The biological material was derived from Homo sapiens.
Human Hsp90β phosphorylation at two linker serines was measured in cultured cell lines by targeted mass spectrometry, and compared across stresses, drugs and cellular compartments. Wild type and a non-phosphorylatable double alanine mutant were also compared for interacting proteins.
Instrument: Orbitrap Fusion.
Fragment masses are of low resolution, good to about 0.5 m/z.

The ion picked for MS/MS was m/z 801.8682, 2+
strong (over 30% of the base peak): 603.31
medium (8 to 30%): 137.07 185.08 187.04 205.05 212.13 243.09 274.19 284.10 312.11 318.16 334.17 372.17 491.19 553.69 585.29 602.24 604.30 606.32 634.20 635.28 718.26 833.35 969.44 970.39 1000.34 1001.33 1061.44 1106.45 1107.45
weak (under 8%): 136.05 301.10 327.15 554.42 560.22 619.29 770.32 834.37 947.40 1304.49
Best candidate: FGEYHK(+8)DDPSSFR(+10) - 99%
Mods: a heavy SILAC label on K6 and a heavy SILAC label on R13 | Error: -0.7 ppm | Explained intensity: 67% | Backbone bonds with an ion: 8 of 12 | Order not shown by the fragments: F1-G2, P9-F12
Fragment ions: 136.05 = Imm-Y, 185.08 = y1, 187.04 = b2-H2O, 205.05 = b2, 334.17 = b3, 553.69 = y9++, 585.29 = y5-H2O, 603.31 = y5, 604.30 = y5 iso1, 634.20 = b5, 635.28 = y10++, 718.26 = y6, 770.32 = b6, 833.35 = y7, 834.37 = y7 iso1, 969.44 = y8, 970.39 = y8 iso1, 1000.34 = b8, 1001.33 = b8 iso1, 1106.45 = y9, 1107.45 = y9 iso1